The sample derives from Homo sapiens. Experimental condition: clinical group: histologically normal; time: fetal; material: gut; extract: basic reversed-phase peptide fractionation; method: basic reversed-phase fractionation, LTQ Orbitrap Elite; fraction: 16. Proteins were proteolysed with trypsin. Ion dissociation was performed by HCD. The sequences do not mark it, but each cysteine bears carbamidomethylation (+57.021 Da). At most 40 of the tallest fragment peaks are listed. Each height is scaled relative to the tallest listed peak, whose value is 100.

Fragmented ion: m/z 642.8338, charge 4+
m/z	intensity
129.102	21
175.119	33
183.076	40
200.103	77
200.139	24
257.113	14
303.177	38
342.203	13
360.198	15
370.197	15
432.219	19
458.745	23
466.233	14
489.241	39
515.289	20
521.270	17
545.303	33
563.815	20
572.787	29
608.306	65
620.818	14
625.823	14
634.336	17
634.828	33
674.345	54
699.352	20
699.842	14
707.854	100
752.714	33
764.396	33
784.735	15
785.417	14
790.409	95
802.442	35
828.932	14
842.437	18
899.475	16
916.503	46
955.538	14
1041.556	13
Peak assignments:
- y1+ +R, 175.119
- y3+ +GA, 303.177
- y4+ +G, 360.198
- y5+ +E, 489.241
- y11++, 572.787
- y12++ +A, 608.306
- y14++ +QA, 707.854
- y15++ +L, 764.396
- y21+++, 752.714
- y22+++ +L, 790.409
- b2+ +AQ, 200.103
- b9++, 521.270
- b2-NH3+, 183.076
Peptide call: AQLGRKEEELQAALARAEDEGGAR
ID confidence: 0.90
Modified residues: none
Molecular formula: C105H178N36O39
Precursor mass error: +0.4 ppm
Explained intensity: 52%
Bond coverage: 10 of 23
From protein: Myosin-14 (MYH14, Q7Z406)
Protein positions: 1100-1123
Protein's organism: Homo sapiens
Measured neutral mass: 2567.306 Da